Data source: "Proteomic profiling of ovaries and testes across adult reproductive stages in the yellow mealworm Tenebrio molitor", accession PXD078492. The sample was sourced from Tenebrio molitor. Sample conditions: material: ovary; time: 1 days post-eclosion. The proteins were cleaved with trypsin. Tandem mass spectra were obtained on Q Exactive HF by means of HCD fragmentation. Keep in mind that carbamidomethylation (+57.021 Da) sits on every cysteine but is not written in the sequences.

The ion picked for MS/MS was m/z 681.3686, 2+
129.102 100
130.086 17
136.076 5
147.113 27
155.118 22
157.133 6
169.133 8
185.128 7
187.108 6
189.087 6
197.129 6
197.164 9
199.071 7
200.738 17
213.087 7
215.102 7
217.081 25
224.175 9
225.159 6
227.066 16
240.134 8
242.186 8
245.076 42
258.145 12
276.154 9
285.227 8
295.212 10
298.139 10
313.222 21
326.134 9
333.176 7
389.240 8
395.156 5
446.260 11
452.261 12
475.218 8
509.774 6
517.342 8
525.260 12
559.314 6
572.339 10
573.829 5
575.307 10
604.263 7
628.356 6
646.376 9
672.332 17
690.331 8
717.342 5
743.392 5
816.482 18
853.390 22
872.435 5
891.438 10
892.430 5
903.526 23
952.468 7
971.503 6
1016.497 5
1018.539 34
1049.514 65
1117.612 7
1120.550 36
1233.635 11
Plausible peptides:
1. KLAPVYDELGEK: confident
Modifications: none | Calculated monoisotopic mass: 1360.7238 Da | Bonds covered: 11 of 11 | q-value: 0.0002 | Source protein: Xaa-Pro dipeptidase (GEV33_007111, A0A8J6HBC0) | Protein's organism: Tenebrio molitor | Precursor neutral mass: 1360.723 Da
Matched peaks: [(147.113, "y_1"), (276.154, "y_2"), (333.176, "y_3"), (446.260, "y_4"), (575.307, "y_5"), (690.331, "y_6"), (853.390, "y_7"), (952.468, "y_8"), (1049.514, "y_9"), (525.260, "y_9²⁺"), (1120.550, "y_10"), (1233.635, "y_11"), (242.186, "b_2"), (313.222, "b_3"), (129.102, "y_1-H2O"), (130.086, "y_1-NH3"), (258.145, "y_2-H2O"), (224.175, "b_2-H2O"), (225.159, "b_2-NH3"), (295.212, "b_3-H2O"), (285.227, "a_3"), (475.218, "internal PVYD"), (604.263, "internal PVYDE"), (717.342, "internal PVYDEL"), (136.076, "immonium Y")]
Probable co-eluting peptide: EDVDSGLEKLEK, 2+, precursor 681.34. Ions: b_2 245.076, y_3 389.240, y_5 646.376, y_7 816.482, y_9 1018.539, y_10 1117.612